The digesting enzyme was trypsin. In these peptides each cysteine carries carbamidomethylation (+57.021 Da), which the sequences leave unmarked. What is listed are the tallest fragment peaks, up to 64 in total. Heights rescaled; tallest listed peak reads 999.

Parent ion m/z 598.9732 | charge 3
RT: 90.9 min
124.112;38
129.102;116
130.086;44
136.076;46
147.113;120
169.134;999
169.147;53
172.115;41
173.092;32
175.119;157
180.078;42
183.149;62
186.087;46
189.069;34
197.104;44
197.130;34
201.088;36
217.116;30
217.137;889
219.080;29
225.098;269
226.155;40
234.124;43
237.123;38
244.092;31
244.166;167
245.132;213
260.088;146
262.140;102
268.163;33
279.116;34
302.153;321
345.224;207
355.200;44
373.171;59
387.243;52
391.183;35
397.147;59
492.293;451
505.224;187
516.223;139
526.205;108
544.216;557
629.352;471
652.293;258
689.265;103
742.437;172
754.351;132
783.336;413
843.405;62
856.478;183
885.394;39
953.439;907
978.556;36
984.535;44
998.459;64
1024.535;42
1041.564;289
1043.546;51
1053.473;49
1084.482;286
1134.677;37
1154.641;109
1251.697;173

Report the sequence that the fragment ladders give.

In neutral form, the 3+ precursor at m/z 598.9732 has a mass of 1793.898 Da.

With water plus a proton (19.018) as the starting point, the y ladder from the C-terminus reads:
y1 175.119: +156.101 = R
y3 345.224: +170.105 = a gap (could be A + V, or G + L/I, in either order)
y4 492.293: +147.069 = F
y5 629.352: +137.059 = H
y6 742.437: +113.085 = L/I
y7 856.478: +114.041 = N
y8 984.535: +128.057 = Q
y9 1041.564: +57.029 = G
y10 1154.641: +113.077 = L/I
y11 1251.697: +97.056 = P
Step from the last y ion to MH+: 543.21 = a gap, not read here

Stepping through the b ions from the N-terminus, beginning from a proton (1.007):
b2 225.098: +224.091 = a gap (could be H + S, in either order)
b4 397.147: +172.049 = a gap (could be D + G, in either order)
b5 544.216: +147.069 = F
b7 754.351: +210.135 = a gap (could be L/I + P, in either order)
b? 1053.473: +299.122 = a gap, not read here

What the steps support is {224.091}{172.049}FPLGQNLHF{170.105}R; they leave the rest open. Any L could be I.

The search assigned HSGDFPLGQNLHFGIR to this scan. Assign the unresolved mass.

HS accounts for the 224.091 gap (calc. 224.091).
GD accounts for the 172.049 gap (calc. 172.048).
GI accounts for the 170.105 gap (calc. 170.106).
The peptide's calculated mass is 1793.896 Da.

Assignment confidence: 0.99
What each peak is:
175.12,y(1)+
197.10,a(2)+
225.10,b(2)+
260.09,SGD internal
268.16,PLG internal
345.22,y(3)+
397.15,b(4)+
492.29,y(4)+
516.22,a(5)+
526.21,b(5)-H2O+
544.22,b(5)+
629.35,y(5)+
742.44,y(6)+
754.35,b(7)+
856.48,y(7)+
984.54,y(8)+
1024.54,y(9)-NH3+
1041.56,y(9)+
1053.47,b(10)+
1154.64,y(10)+
1251.70,y(11)+